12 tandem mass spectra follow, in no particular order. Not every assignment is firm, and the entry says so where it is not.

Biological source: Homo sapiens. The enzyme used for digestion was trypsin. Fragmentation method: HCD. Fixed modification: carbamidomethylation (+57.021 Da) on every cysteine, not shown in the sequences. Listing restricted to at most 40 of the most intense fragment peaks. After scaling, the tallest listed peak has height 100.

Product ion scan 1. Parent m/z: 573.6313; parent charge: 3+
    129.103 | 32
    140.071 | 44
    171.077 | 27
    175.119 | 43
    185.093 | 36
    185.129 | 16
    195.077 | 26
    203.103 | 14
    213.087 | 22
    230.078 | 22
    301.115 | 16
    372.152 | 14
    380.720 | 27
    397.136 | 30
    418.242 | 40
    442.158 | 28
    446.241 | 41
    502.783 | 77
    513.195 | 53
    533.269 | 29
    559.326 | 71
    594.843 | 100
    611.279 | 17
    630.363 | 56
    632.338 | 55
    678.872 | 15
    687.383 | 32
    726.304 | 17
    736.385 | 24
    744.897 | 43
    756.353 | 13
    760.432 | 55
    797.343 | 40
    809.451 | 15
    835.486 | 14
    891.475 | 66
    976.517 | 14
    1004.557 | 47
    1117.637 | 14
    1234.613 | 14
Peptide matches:
  ETDNAAIIMKVDKDR, 99%
Monoisotopic mass: 1717.8669 Da
Matched intensity: 75%
Species: Homo sapiens
Order taken from the database: E1-T2, K13-D14
Interpreted peaks:
    129.103 | 32 ?
    140.071 | 44 ?
    171.077 | 27 ?
    175.119 | 43 y1
    185.093 | 36 ?
    185.129 | 16 internal-AI
    195.077 | 26 ?
    203.103 | 14 a2
    213.087 | 22 b2-H2O
    230.078 | 22 internal-DN
    301.115 | 16 internal-DNA
    372.152 | 14 internal-DNAA
    380.720 | 27 y6^2+
    397.136 | 30 ?
    418.242 | 40 y3
    442.158 | 28 b4-H2O
    446.241 | 41 y7^2+
    502.783 | 77 y8^2+
    513.195 | 53 b5-H2O
    533.269 | 29 y4
    559.326 | 71 y9^2+
    594.843 | 100 y10^2+
    611.279 | 17 ?
    630.363 | 56 y11^2+
    632.338 | 55 y5
    678.872 | 15 y12-NH3^2+
    687.383 | 32 y12^2+
    726.304 | 17 ?
    736.385 | 24 y13-NH3^2+
    744.897 | 43 y13^2+
    756.353 | 13 ?
    760.432 | 55 y6
    797.343 | 40 ?
    809.451 | 15 ?
    835.486 | 14 ?
    891.475 | 66 y7
    976.517 | 14 ?
    1004.557 | 47 y8
    1117.637 | 14 y9
    1234.613 | 14 ?

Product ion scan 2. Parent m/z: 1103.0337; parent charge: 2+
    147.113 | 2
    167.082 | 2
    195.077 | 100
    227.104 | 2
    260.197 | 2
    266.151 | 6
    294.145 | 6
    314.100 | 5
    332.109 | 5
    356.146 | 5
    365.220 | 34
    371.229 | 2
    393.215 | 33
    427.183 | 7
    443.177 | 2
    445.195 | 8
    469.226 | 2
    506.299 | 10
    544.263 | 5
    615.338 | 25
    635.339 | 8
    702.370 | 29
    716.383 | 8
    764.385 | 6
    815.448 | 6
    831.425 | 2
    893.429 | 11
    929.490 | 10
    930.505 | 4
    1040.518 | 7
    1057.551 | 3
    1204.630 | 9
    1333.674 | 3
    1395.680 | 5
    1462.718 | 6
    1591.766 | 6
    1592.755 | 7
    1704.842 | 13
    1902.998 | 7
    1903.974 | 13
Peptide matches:
  (carb)-QMVVLEEEFQNISPEELK, 90%
Monoisotopic mass: 2204.0671 Da
Matched intensity: 33%
Species: Homo sapiens
Order taken from the database: Q1-M2, P14-E16
Interpreted peaks:
    147.113 | 2 y1
    167.082 | 2 ?
    195.077 | 100 ?
    227.104 | 2 ?
    260.197 | 2 y2
    266.151 | 6 ?
    294.145 | 6 ?
    314.100 | 5 ?
    332.109 | 5 ?
    356.146 | 5 internal-PEE
    365.220 | 34 ?
    371.229 | 2 y3-H2O
    393.215 | 33 ?
    427.183 | 7 ?
    443.177 | 2 internal-SPEE
    445.195 | 8 ?
    469.226 | 2 ?
    506.299 | 10 ?
    544.263 | 5 ?
    615.338 | 25 y5
    635.339 | 8 ?
    702.370 | 29 y6
    716.383 | 8 ?
    764.385 | 6 ?
    815.448 | 6 y7
    831.425 | 2 ?
    893.429 | 11 ?
    929.490 | 10 y8
    930.505 | 4 ?
    1040.518 | 7 y9-NH3
    1057.551 | 3 y9
    1204.630 | 9 y10
    1333.674 | 3 y11
    1395.680 | 5 ?
    1462.718 | 6 y12
    1591.766 | 6 y13
    1592.755 | 7 y13 M+1
    1704.842 | 13 y14
    1902.998 | 7 y16
    1903.974 | 13 ?

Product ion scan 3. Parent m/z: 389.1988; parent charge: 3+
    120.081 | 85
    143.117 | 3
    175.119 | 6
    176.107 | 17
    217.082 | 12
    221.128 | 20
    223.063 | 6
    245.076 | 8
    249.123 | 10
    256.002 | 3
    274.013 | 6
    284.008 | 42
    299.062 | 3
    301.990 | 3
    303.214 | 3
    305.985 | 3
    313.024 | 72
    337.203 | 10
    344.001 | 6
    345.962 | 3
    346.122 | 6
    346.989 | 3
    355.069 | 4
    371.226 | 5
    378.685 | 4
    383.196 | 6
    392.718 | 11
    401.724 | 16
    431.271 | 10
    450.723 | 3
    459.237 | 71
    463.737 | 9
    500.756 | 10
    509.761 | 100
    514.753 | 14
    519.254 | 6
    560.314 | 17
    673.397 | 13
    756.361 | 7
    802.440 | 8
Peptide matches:
  FTDELEQKR, 99%
Monoisotopic mass: 1164.5775 Da
Matched intensity: 66%
Species: Homo sapiens
Order taken from the database: none
Interpreted peaks:
    120.081 | 85 immonium F
    143.117 | 3 ?
    175.119 | 6 y1
    176.107 | 17 ?
    217.082 | 12 internal-TD
    221.128 | 20 a2
    223.063 | 6 ?
    245.076 | 8 internal-DE
    249.123 | 10 b2
    256.002 | 3 ?
    274.013 | 6 ?
    284.008 | 42 ?
    299.062 | 3 ?
    301.990 | 3 ?
    303.214 | 3 y2
    305.985 | 3 ?
    313.024 | 72 ?
    337.203 | 10 y5^2+
    344.001 | 6 ?
    345.962 | 3 ?
    346.122 | 6 internal-TDE
    346.989 | 3 ?
    355.069 | 4 ?
    371.226 | 5 ?
    378.685 | 4 ?
    383.196 | 6 precursor-H2O^3+
    392.718 | 11 y6-H2O^2+
    401.724 | 16 y6^2+
    431.271 | 10 y3
    450.723 | 3 y7-NH3^2+
    459.237 | 71 y7^2+
    463.737 | 9 ?
    500.756 | 10 y8-H2O^2+
    509.761 | 100 y8^2+
    514.753 | 14 ?
    519.254 | 6 ?
    560.314 | 17 y4
    673.397 | 13 y5
    756.361 | 7 ?
    802.440 | 8 y6

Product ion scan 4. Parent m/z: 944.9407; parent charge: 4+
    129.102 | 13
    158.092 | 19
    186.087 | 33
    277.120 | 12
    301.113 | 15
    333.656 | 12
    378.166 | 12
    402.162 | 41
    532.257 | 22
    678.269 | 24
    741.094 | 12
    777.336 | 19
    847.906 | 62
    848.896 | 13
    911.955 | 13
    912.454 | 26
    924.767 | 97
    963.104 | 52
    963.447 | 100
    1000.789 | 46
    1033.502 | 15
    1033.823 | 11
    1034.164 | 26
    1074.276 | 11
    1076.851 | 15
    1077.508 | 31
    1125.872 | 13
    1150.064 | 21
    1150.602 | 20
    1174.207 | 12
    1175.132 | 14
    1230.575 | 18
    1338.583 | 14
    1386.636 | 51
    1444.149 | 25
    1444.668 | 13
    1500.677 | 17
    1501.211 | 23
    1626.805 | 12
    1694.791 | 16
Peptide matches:
  NADTFEVLDPSECSFLEKPPSQQSCHLKPCGAK, 90%
Monoisotopic mass: 3775.7280 Da
Matched intensity: 68%
Species: Homo sapiens
Order taken from the database: N1-A2, P10-C13, S14-E17, S21-K28, P29-K33
Interpreted peaks:
    129.102 | 13 y1-H2O
    158.092 | 19 a2
    186.087 | 33 b2
    277.120 | 12 ?
    301.113 | 15 b3
    333.656 | 12 ?
    378.166 | 12 internal-TFE
    402.162 | 41 b4
    532.257 | 22 y5
    678.269 | 24 b6
    741.094 | 12 ?
    777.336 | 19 b7
    847.906 | 62 y15^2+
    848.896 | 13 ?
    911.955 | 13 y16^2+
    912.454 | 26 y16^2+ M+1
    924.767 | 97 y24^3+
    963.104 | 52 y25^3+
    963.447 | 100 ?
    1000.789 | 46 y26^3+
    1033.502 | 15 ?
    1033.823 | 11 y27^3+
    1034.164 | 26 y27^3+ M+1
    1074.276 | 11 ?
    1076.851 | 15 y28^3+
    1077.508 | 31 ?
    1125.872 | 13 y29^3+
    1150.064 | 21 y20^2+
    1150.602 | 20 ?
    1174.207 | 12 ?
    1175.132 | 14 ?
    1230.575 | 18 ?
    1338.583 | 14 ?
    1386.636 | 51 y24^2+
    1444.149 | 25 y25^2+
    1444.668 | 13 ?
    1500.677 | 17 y13
    1501.211 | 23 ?
    1626.805 | 12 ?
    1694.791 | 16 y15

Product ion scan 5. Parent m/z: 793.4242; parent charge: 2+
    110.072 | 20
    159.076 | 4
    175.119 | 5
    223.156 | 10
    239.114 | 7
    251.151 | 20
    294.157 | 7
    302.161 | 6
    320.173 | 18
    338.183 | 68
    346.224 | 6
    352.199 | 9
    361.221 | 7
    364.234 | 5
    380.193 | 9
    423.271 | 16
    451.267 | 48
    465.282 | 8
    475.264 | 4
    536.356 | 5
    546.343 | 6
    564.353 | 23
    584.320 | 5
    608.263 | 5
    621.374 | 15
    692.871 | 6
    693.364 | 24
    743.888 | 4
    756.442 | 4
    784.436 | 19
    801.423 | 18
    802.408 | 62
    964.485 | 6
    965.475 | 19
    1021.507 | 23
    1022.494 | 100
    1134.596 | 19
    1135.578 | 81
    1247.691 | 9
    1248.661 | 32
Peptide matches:
  VTHLLGYPTQ(deam)NVSR, 70%
  VTHLLGYPTQN(deam)VSR, 30%
Localization is not certain.
Interpreted peaks (top candidate):
    110.072 | 20 immonium H
    159.076 | 4 ?
    175.119 | 5 y1
    223.156 | 10 internal-HL-CO
    239.114 | 7 internal-TH
    251.151 | 20 internal-HL
    294.157 | 7 ?
    302.161 | 6 ?
    320.173 | 18 b3-H2O
    338.183 | 68 b3
    346.224 | 6 ?
    352.199 | 9 internal-THL
    361.221 | 7 y3
    364.234 | 5 internal-HLL
    380.193 | 9 ?
    423.271 | 16 a4
    451.267 | 48 b4
    465.282 | 8 internal-THLL
    475.264 | 4 y4
    536.356 | 5 a5
    546.343 | 6 b5-H2O
    564.353 | 23 b5
    584.320 | 5 ?
    608.263 | 5 ?
    621.374 | 15 b6
    692.871 | 6 ?
    693.364 | 24 y12^2+
    743.888 | 4 y13^2+
    756.442 | 4 a7
    784.436 | 19 b7
    801.423 | 18 ?
    802.408 | 62 y7
    964.485 | 6 ?
    965.475 | 19 y8
    1021.507 | 23 ?
    1022.494 | 100 y9
    1134.596 | 19 ?
    1135.578 | 81 y10
    1247.691 | 9 ?
    1248.661 | 32 y11

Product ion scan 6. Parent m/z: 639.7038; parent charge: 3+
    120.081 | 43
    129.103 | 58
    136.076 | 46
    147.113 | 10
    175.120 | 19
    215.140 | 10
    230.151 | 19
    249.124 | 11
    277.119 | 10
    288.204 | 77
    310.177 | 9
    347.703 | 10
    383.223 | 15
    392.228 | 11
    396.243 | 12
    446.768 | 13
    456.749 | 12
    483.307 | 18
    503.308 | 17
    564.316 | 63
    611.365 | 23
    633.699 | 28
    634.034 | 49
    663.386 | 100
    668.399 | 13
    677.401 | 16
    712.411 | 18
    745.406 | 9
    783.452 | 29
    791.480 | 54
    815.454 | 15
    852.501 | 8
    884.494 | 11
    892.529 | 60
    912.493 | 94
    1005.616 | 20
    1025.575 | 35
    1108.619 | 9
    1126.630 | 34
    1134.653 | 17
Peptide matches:
  NRLVQTAELTKVFEIR, 99%
Monoisotopic mass: 1916.0843 Da
Matched intensity: 87%
Species: Homo sapiens
Order taken from the database: N1-V4, F13-E14
Interpreted peaks:
    120.081 | 43 immonium F
    129.103 | 58 ?
    136.076 | 46 ?
    147.113 | 10 ?
    175.120 | 19 y1
    215.140 | 10 internal-LT
    230.151 | 19 internal-TK
    249.124 | 11 internal-FE-CO
    277.119 | 10 internal-FE
    288.204 | 77 y2
    310.177 | 9 ?
    347.703 | 10 b6-H2O^2+
    383.223 | 15 b7-H2O^2+
    392.228 | 11 b7^2+
    396.243 | 12 y6^2+
    446.768 | 13 y7^2+
    456.749 | 12 b8^2+
    483.307 | 18 b4
    503.308 | 17 y8^2+
    564.316 | 63 y4
    611.365 | 23 b5
    633.699 | 28 precursor-H2O^3+
    634.034 | 49 precursor-NH3^3+
    663.386 | 100 y5
    668.399 | 13 b12-H2O^2+
    677.401 | 16 b12^2+
    712.411 | 18 b6
    745.406 | 9 ?
    783.452 | 29 b7
    791.480 | 54 y6
    815.454 | 15 b14^2+
    852.501 | 8 ?
    884.494 | 11 a8
    892.529 | 60 y7
    912.493 | 94 b8
    1005.616 | 20 y8
    1025.575 | 35 b9
    1108.619 | 9 b10-H2O
    1126.630 | 34 b10
    1134.653 | 17 y9

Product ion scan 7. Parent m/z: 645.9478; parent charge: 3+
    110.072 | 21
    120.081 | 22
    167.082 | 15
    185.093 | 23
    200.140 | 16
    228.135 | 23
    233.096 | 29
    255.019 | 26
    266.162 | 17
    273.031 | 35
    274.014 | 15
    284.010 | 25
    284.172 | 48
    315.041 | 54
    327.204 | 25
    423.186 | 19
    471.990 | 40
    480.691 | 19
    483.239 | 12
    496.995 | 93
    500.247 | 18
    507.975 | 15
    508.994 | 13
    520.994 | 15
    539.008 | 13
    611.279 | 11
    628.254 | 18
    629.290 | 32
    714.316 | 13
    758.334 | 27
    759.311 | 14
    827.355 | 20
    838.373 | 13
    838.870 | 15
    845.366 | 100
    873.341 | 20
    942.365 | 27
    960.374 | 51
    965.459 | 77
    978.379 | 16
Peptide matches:
  EMFTHMNSLSEETDHK, 99%
Monoisotopic mass: 1934.8139 Da
Matched intensity: 48%
Species: Homo sapiens
Order taken from the database: E1-M2, F3-T4, H5-S8, T13-D14, H15-K16
Interpreted peaks:
    110.072 | 21 immonium H
    120.081 | 22 immonium F
    167.082 | 15 ?
    185.093 | 23 ?
    200.140 | 16 ?
    228.135 | 23 ?
    233.096 | 29 a2
    255.019 | 26 ?
    266.162 | 17 y2-H2O
    273.031 | 35 ?
    274.014 | 15 ?
    284.010 | 25 ?
    284.172 | 48 y2
    315.041 | 54 ?
    327.204 | 25 ?
    423.186 | 19 y7^2+
    471.990 | 40 ?
    480.691 | 19 b8-H2O^2+
    483.239 | 12 ?
    496.995 | 93 ?
    500.247 | 18 y4
    507.975 | 15 ?
    508.994 | 13 ?
    520.994 | 15 ?
    539.008 | 13 ?
    611.279 | 11 y5-H2O
    628.254 | 18 b5-H2O
    629.290 | 32 y5
    714.316 | 13 y12^2+
    758.334 | 27 y6
    759.311 | 14 ?
    827.355 | 20 y7-H2O
    838.373 | 13 y14^2+
    838.870 | 15 y14^2+ M+1
    845.366 | 100 y7
    873.341 | 20 b7-H2O
    942.365 | 27 ?
    960.374 | 51 b8-H2O
    965.459 | 77 ?
    978.379 | 16 b8

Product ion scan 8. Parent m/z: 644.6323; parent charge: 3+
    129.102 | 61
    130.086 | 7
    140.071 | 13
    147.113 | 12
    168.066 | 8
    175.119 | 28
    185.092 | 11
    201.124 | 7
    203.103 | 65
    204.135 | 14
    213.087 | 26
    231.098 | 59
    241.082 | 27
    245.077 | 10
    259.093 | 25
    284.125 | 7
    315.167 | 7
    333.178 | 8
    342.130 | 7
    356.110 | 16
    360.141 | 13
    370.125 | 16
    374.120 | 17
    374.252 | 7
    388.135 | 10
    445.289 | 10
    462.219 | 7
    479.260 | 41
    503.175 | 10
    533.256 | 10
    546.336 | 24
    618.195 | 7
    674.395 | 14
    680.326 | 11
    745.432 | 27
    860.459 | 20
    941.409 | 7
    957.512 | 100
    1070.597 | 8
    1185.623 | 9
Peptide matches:
  TEEEEEDLPDAQTAAKR, 99%
Monoisotopic mass: 1930.8756 Da
Matched intensity: 74%
Species: Homo sapiens
Order taken from the database: T1-E2, A15-K16
Interpreted peaks:
    129.102 | 61 ?
    130.086 | 7 ?
    140.071 | 13 ?
    147.113 | 12 ?
    168.066 | 8 ?
    175.119 | 28 y1
    185.092 | 11 ?
    201.124 | 7 ?
    203.103 | 65 a2
    204.135 | 14 ?
    213.087 | 26 b2-H2O
    231.098 | 59 b2
    241.082 | 27 internal-EE-H2O
    245.077 | 10 internal-ED
    259.093 | 25 internal-EE
    284.125 | 7 internal-PDA
    315.167 | 7 ?
    333.178 | 8 ?
    342.130 | 7 b3-H2O
    356.110 | 16 internal-EED-H2O
    360.141 | 13 b3
    370.125 | 16 internal-EEE-H2O
    374.120 | 17 internal-EED
    374.252 | 7 y3
    388.135 | 10 internal-EEE
    445.289 | 10 y4
    462.219 | 7 ?
    479.260 | 41 y9^2+
    503.175 | 10 ?
    533.256 | 10 ?
    546.336 | 24 y5
    618.195 | 7 ?
    674.395 | 14 y6
    680.326 | 11 ?
    745.432 | 27 y7
    860.459 | 20 y8
    941.409 | 7 ?
    957.512 | 100 y9
    1070.597 | 8 y10
    1185.623 | 9 y11

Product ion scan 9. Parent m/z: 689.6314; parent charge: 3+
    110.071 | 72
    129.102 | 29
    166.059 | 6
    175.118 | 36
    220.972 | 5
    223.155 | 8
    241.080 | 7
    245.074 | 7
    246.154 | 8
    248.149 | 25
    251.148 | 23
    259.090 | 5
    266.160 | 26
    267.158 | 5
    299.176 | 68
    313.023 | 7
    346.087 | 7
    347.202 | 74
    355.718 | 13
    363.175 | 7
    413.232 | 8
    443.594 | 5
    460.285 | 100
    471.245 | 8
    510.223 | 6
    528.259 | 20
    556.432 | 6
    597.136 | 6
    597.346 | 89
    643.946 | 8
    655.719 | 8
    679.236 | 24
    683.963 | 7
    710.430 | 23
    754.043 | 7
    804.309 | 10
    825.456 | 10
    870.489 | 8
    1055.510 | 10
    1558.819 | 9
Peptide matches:
  HKDEEEEDDDDIHITAR, 99%
Monoisotopic mass: 2065.8825 Da
Matched intensity: 87%
Species: Homo sapiens
Order taken from the database: D3-E4, E5-D8
Interpreted peaks:
    110.071 | 72 immonium H
    129.102 | 29 ?
    166.059 | 6 ?
    175.118 | 36 y1
    220.972 | 5 ?
    223.155 | 8 internal-IH-CO
    241.080 | 7 internal-EE-H2O
    245.074 | 7 internal-DE
    246.154 | 8 y2
    248.149 | 25 b2-H2O
    251.148 | 23 internal-IH
    259.090 | 5 internal-EE
    266.160 | 26 b2
    267.158 | 5 ?
    299.176 | 68 y5^2+
    313.023 | 7 ?
    346.087 | 7 internal-DDD
    347.202 | 74 y3
    355.718 | 13 y6^2+
    363.175 | 7 b3-H2O
    413.232 | 8 y7^2+
    443.594 | 5 ?
    460.285 | 100 y4
    471.245 | 8 ?
    510.223 | 6 b4
    528.259 | 20 y9^2+
    556.432 | 6 ?
    597.136 | 6 ?
    597.346 | 89 y5
    643.946 | 8 y16^3+
    655.719 | 8 ?
    679.236 | 24 b11^2+
    683.963 | 7 precursor-NH3^3+
    710.430 | 23 y6
    754.043 | 7 ?
    804.309 | 10 b13^2+
    825.456 | 10 y7
    870.489 | 8 ?
    1055.510 | 10 y9
    1558.819 | 9 ?

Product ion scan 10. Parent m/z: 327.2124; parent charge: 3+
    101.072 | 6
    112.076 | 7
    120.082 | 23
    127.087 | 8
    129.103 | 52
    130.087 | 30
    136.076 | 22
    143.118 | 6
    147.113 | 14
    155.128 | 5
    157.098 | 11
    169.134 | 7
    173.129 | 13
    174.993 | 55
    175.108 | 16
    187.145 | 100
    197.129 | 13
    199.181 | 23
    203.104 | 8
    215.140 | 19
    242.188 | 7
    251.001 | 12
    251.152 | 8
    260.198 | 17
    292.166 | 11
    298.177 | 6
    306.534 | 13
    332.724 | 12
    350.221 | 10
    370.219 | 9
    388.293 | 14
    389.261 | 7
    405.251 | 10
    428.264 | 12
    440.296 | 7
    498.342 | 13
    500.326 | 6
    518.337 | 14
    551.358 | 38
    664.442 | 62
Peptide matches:
  TTILYKLK, 95%
Monoisotopic mass: 978.6114 Da
Matched intensity: 44%
Order taken from the database: none
Interpreted peaks:
    101.072 | 6 ?
    112.076 | 7 ?
    120.082 | 23 ?
    127.087 | 8 ?
    129.103 | 52 y1-H2O
    130.087 | 30 y1-NH3
    136.076 | 22 immonium Y
    143.118 | 6 ?
    147.113 | 14 y1
    155.128 | 5 ?
    157.098 | 11 ?
    169.134 | 7 ?
    173.129 | 13 ?
    174.993 | 55 ?
    175.108 | 16 a2
    187.145 | 100 ?
    197.129 | 13 ?
    199.181 | 23 ?
    203.104 | 8 b2
    215.140 | 19 ?
    242.188 | 7 y2-H2O
    251.001 | 12 ?
    251.152 | 8 ?
    260.198 | 17 y2
    292.166 | 11 ?
    298.177 | 6 b3-H2O
    306.534 | 13 ?
    332.724 | 12 y5^2+
    350.221 | 10 ?
    370.219 | 9 ?
    388.293 | 14 y3
    389.261 | 7 ?
    405.251 | 10 internal-LYK
    428.264 | 12 ?
    440.296 | 7 ?
    498.342 | 13 ?
    500.326 | 6 ?
    518.337 | 14 internal-ILYK
    551.358 | 38 y4
    664.442 | 62 y5

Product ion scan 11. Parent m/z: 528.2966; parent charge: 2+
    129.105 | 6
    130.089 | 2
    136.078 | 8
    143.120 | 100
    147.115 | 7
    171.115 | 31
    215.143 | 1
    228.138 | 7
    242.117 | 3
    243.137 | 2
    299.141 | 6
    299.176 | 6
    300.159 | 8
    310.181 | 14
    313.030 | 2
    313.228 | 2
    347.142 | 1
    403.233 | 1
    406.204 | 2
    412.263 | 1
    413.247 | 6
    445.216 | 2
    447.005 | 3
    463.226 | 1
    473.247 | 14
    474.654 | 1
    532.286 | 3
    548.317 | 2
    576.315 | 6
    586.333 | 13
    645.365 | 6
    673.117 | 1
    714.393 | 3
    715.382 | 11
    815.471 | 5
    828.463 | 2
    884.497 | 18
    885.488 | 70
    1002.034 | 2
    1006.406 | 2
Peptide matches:
  AVGLQ(deam)LYYK, 99%
Monoisotopic mass: 1054.5699 Da
Matched intensity: 80%
Species: Homo sapiens
Order taken from the database: A1-V2
Interpreted peaks:
    129.105 | 6 y1-H2O
    130.089 | 2 y1-NH3
    136.078 | 8 immonium Y
    143.120 | 100 a2
    147.115 | 7 y1
    171.115 | 31 b2
    215.143 | 1 internal-LQ(deam)-CO
    228.138 | 7 b3
    242.117 | 3 ?
    243.137 | 2 internal-LQ(deam)
    299.141 | 6 ?
    299.176 | 6 ?
    300.159 | 8 internal-GLQ(deam)
    310.181 | 14 y2
    313.030 | 2 ?
    313.228 | 2 ?
    347.142 | 1 ?
    403.233 | 1 ?
    406.204 | 2 internal-Q(deam)LY
    412.263 | 1 ?
    413.247 | 6 internal-GLQ(deam)L
    445.216 | 2 ?
    447.005 | 3 ?
    463.226 | 1 ?
    473.247 | 14 y3
    474.654 | 1 ?
    532.286 | 3 ?
    548.317 | 2 ?
    576.315 | 6 ?
    586.333 | 13 y4
    645.365 | 6 ?
    673.117 | 1 ?
    714.393 | 3 ?
    715.382 | 11 y5
    815.471 | 5 ?
    828.463 | 2 y6
    884.497 | 18 ?
    885.488 | 70 y7
    1002.034 | 2 ?
    1006.406 | 2 ?

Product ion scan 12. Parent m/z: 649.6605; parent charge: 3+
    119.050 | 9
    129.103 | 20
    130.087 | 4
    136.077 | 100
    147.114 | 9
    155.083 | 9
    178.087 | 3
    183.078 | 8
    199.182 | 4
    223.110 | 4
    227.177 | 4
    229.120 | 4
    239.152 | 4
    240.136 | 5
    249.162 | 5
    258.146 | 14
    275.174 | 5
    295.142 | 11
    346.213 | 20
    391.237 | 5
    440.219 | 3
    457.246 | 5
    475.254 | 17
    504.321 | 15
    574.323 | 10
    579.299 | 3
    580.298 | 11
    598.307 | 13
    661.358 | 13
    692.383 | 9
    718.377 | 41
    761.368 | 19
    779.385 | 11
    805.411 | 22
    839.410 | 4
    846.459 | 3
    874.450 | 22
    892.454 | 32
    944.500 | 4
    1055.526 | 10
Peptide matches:
  EAGMKVYIYSSGSVEAQK, 99%
Monoisotopic mass: 1945.9455 Da
Matched intensity: 76%
Species: Homo sapiens
Order taken from the database: E1-Y7, I8-Y9
Interpreted peaks:
    119.050 | 9 ?
    129.103 | 20 y1-H2O
    130.087 | 4 y1-NH3
    136.077 | 100 immonium Y
    147.114 | 9 y1
    155.083 | 9 ?
    178.087 | 3 ?
    183.078 | 8 b2-H2O
    199.182 | 4 ?
    223.110 | 4 ?
    227.177 | 4 ?
    229.120 | 4 internal-VE
    239.152 | 4 ?
    240.136 | 5 ?
    249.162 | 5 ?
    258.146 | 14 y2-NH3
    275.174 | 5 y2
    295.142 | 11 ?
    346.213 | 20 y3
    391.237 | 5 internal-KVY
    440.219 | 3 internal-YIY
    457.246 | 5 y4-H2O
    475.254 | 17 y4
    504.321 | 15 internal-KVYI
    574.323 | 10 y5
    579.299 | 3 ?
    580.298 | 11 ?
    598.307 | 13 b6-H2O
    661.358 | 13 y6
    692.383 | 9 ?
    718.377 | 41 y7
    761.368 | 19 b7-H2O
    779.385 | 11 b7
    805.411 | 22 y8
    839.410 | 4 ?
    846.459 | 3 ?
    874.450 | 22 b8-H2O
    892.454 | 32 ?
    944.500 | 4 ?
    1055.526 | 10 b9